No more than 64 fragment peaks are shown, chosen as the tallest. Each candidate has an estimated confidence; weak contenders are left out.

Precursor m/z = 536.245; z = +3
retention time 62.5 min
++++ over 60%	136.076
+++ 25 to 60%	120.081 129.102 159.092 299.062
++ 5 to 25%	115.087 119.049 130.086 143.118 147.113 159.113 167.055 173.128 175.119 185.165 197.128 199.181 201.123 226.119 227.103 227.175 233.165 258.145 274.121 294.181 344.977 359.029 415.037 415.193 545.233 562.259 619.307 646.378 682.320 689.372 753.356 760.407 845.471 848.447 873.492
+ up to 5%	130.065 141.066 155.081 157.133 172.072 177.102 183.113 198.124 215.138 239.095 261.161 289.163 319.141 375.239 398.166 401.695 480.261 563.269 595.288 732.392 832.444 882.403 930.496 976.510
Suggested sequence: DKGNFYEASDWFK [very strong, 99%]
Molecular formula: C75H99N17O23 | Calculated mass: 1605.7100 Da | Explained intensity: 48% | Backbone bonds with an ion: 9 of 12 | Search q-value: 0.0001 | Source protein: RNA polymerase-associated protein CTR9 homolog (CTR9, Q6PD62) | Position in protein: 543-555 | Organism: Homo sapiens | Precursor neutral mass: 1605.713 Da | Order not shown by the fragments: D1-N4
Identified fragments:
120.081,imm(F)
129.102,y1-H2O
130.086,y1-NH3
136.076,imm(Y)
147.113,y1
159.092,imm(W)
172.072,int(GN)
226.119,b2-H2O
227.103,b2-NH3
294.181,y2
319.141,int(GNF)
398.166,b4-NH3
415.193,b4
480.261,y3
545.233,b5-NH3
562.259,b5
595.288,y4
682.320,y5
753.356,y6
882.403,y7

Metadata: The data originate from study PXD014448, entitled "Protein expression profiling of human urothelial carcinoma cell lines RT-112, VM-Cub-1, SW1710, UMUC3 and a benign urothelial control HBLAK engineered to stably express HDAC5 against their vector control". Source species: Homo sapiens. Cells lysed in urea/thiourea/CHAPS buffer, proteins stacked in acrylamide gel, in-gel trypsin digestion; label-free LC-MS on Ultimate 3000 RSLC with 2 h gradient and Q Exactive Plus, data-dependent top10; MaxQuant LFQ. The sample: strain: RT-112; material: cultured cells; genotype: empty vector control; health: urothelial carcinoma; medium: DMEM GlutaMAX with 10% fetal calf serum. Protease for the digest: trypsin. These are HCD spectra.